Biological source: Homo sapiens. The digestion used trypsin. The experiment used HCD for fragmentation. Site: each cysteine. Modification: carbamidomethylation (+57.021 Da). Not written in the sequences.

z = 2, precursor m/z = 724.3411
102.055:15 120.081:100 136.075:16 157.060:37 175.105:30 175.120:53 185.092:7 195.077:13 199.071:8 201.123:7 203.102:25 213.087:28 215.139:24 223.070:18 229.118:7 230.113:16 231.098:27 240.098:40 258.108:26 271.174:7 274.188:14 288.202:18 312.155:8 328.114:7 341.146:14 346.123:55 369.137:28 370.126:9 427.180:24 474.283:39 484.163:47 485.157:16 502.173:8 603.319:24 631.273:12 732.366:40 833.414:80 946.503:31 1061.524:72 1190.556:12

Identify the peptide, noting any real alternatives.
[Acetyl]-NTEDLTEEWLR
Confidence: 99%

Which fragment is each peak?
102.055 → imm E
157.060 → b1
175.120 → y1
201.123 → int. DL-CO
203.102 → int. TE-CO
213.087 → int. TE-H2O
215.139 → int. LT
229.118 → int. DL
230.113 → a2
231.098 → int. TE
240.098 → b2-H2O
258.108 → b2
271.174 → y2-NH3
288.202 → y2
328.114 → int. TED-H2O
346.123 → int. TED
369.137 → b3-H2O
370.126 → b3-NH3
474.283 → y3
484.163 → b4-H2O
485.157 → b4-NH3
502.173 → b4
603.319 → y4
732.366 → y5
833.414 → y6
946.503 → y7
1061.524 → y8
1190.556 → y9

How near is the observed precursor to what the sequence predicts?
The error is +3.4 ppm, given a calculated m/z of 724.3386.

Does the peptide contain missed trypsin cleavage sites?
None.